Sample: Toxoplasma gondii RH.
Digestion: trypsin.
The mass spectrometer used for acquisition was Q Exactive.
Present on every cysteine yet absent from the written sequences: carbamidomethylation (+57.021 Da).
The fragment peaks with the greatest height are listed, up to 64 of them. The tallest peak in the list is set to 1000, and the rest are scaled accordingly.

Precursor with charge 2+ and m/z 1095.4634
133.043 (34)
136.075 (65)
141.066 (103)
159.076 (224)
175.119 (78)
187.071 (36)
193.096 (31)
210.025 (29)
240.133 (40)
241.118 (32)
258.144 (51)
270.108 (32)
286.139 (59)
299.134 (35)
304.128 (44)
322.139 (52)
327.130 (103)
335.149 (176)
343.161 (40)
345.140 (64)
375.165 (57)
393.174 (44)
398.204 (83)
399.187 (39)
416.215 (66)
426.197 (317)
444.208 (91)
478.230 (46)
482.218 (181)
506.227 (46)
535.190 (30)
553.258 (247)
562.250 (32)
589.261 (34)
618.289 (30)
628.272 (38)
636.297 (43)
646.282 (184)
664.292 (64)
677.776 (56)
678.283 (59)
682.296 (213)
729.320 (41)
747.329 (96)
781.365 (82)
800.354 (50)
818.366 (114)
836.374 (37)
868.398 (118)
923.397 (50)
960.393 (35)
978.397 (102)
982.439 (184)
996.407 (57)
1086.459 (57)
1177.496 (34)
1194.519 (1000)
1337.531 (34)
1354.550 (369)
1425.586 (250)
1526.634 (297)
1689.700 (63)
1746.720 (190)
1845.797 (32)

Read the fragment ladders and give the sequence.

The uncharged mass of the precursor at m/z 1095.4634 (2+) is 2188.912 Da.

With water plus a proton (19.018) as the starting point, the y ladder from the C-terminus reads:
y1 175.119: +156.101 = R
y2 335.149: +160.030 = C(+57.02)
y3 482.218: +147.069 = F
y4 553.258: +71.040 = A
y5 682.296: +129.038 = E
y6 781.365: +99.069 = V
y7 868.398: +87.033 = S
y8 982.439: +114.041 = N
y10 1194.519: +212.080 = tentatively D + P, order unknown
y11 1354.550: +160.031 = C(+57.02)
y12 1425.586: +71.036 = A
y13 1526.634: +101.048 = T
y14 1689.700: +163.066 = Y
y15 1746.720: +57.020 = G
y16 1845.797: +99.077 = V
Between the last y ion and the whole peptide (MH+): 344.12 = residues not identified by this step

b series, N-terminal end first, starting from the mass of a proton (1.007):
b2 159.076: +158.069 = tentatively A + S, or G + T, order unknown
b 345.140: +186.064 = tentatively W, or A + D, or E + G, order unknown
b 444.208: +99.068 = V
b 664.292: +220.084 = tentatively G + Y, order unknown
b 836.374: +172.082 = tentatively A + T, order unknown
b 996.407: +160.033 = C(+57.02)

Sequence with mass gaps: (158.069 Da)(186.064 Da)VGYTAC(212.080 Da)NSVEAFCR.

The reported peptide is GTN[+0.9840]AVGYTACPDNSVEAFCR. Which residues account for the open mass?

158.069 = GT (calculated 158.069)
186.064 = N[+0.9840]A (calculated 186.064)
212.080 = PD (calculated 212.080)
Its calculated mass is 2188.915 Da, and the precursor gives 2188.912.

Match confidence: 98%
What each peak is:
- 133.04: imm C(cam)
- 136.08: imm Y
- 141.07: b2-H2O
- 159.08: b2
- 175.12: y1
- 187.07: int. N[+0.9840]A
- 286.14: int. N[+0.9840]AV
- 304.13: int. GYT-H2O
- 322.14: int. GYT
- 327.13: b4-H2O
- 335.15: y2
- 343.16: int. N[+0.9840]AVG
- 345.14: b4
- 393.17: int. GYTA
- 416.22: a5
- 426.20: b5-H2O
- 444.21: b5
- 482.22: y3
- 553.26: y4
- 636.30: a7
- 646.28: b7-H2O
- 664.29: b7
- 677.78: y11^2
- 678.28: y11^2 isotope
- 682.30: y5
- 747.33: b8-H2O
- 781.37: y6
- 818.37: b9-H2O
- 836.37: b9
- 868.40: y7
- 923.40: y16^2
- 978.40: b10-H2O
- 982.44: y8
- 996.41: b10
- 1086.46: prec-H2O^2
- 1177.50: y10-NH3
- 1194.52: y10
- 1337.53: y11-NH3
- 1354.55: y11
- 1425.59: y12
- 1526.63: y13
- 1689.70: y14
- 1746.72: y15
- 1845.80: y16